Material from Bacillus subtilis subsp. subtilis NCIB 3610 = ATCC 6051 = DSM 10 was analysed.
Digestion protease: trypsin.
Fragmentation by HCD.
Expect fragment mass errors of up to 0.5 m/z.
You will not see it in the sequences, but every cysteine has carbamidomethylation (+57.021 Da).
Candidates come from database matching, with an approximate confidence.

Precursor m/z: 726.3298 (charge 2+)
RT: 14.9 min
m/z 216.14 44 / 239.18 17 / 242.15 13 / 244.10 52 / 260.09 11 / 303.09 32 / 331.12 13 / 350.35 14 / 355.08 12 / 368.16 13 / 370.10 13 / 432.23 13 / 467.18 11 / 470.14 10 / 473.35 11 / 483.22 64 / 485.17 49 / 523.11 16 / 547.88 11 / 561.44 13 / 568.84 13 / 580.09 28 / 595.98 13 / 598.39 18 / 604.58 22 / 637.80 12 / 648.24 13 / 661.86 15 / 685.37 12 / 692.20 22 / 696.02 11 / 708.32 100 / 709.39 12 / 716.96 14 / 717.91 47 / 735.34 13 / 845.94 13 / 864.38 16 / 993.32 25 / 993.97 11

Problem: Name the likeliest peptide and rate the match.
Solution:
1) NESKEESSEEGVK, 0.99

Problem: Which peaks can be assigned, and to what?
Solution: y4 = 432.23, y6 = 648.24, y7 = 735.34, y7++ = 368.16, y8 = 864.38, y9 = 993.32, b2 = 244.10, b3 = 331.12, a2 = 216.14, a3 or y3 = 303.09, y5 or y10++ = 561.44

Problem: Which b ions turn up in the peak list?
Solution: b2 and b3.

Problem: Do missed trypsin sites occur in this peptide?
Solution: The number of missed sites is 1: after K4.

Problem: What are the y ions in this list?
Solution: y4, y6, y7, y8 and y9.

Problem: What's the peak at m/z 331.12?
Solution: The identity of the m/z 331.12 peak is b3: the first 3 residues (NES), charge 1+.